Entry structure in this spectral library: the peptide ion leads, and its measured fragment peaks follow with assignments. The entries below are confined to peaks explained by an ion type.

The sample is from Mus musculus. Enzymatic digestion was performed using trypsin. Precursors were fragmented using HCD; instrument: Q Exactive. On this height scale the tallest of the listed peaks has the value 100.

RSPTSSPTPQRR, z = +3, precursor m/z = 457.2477
616.31;60 b6
607.31;49 y11(2+)
598.30;40 b6-18
588.31;20 a6
563.80;21 y10(2+)
556.33;32 y4
539.30;54 y4-17
529.27;16 b5
451.58;84 p-17(3+)
451.25;57 p-18(3+)
377.72;15 y6(2+)
278.67;28 y4(2+)
270.16;16 y4-17(2+)
175.12;100 y1
157.11;21 y1-18
129.11;15 a1
112.09;39 immonium R-17
101.07;16 immonium Q
Probability correct: 0.99